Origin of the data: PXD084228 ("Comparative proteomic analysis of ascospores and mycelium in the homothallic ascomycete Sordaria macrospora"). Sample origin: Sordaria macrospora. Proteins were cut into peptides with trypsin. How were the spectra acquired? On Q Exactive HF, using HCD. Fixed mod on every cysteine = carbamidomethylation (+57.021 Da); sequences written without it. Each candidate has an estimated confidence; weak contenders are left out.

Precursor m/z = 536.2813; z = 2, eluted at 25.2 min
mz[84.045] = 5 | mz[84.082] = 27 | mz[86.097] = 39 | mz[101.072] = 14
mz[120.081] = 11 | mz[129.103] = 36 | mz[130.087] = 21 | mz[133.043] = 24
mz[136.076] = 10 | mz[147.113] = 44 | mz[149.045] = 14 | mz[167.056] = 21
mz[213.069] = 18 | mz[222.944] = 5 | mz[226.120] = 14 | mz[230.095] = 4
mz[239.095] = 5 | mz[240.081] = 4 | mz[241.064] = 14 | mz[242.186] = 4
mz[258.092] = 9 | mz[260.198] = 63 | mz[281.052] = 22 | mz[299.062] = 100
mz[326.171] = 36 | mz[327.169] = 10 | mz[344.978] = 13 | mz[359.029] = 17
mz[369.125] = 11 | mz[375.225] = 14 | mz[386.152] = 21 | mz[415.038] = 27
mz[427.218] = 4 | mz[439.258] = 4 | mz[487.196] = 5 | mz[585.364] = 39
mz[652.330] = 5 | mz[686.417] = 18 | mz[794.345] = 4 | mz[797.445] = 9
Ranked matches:
- CPQTPLDLK [99%]
PTMs: only the fixed ones
Mass error: +4.7 ppm
Cleavages seen: 6 of 8
Protein: asparagine synthase (glutamine-hydrolyzing) (SMACR_05583, A0A8S8ZE15)
Measured neutral mass: 1070.548 Da
Peak labels: imm. Q-NH3 (84.045), imm. K-NH3 (84.082), imm. L/I (86.097), imm. Q (101.072), y_1-H2O+ (129.103), y_1-NH3+ (130.087), a_1+ (133.043), y_1+ (147.113), int(PQ) (226.120), a_2+ (230.095), b_2-H2O+ (240.081), y_2-H2O+ (242.186), b_2+ (258.092), y_2+ (260.198), int(PLD) (326.171), int(PQT) (327.169), b_3-NH3+ (369.125), y_3+ (375.225), b_3+ (386.152), int(TPLD) (427.218), int(PLDL) (439.258), b_4+ (487.196), y_5+ (585.364), int(PQTPLD) (652.330), y_6+ (686.417), b_7-H2O+ (794.345), y_7-NH3+ (797.445)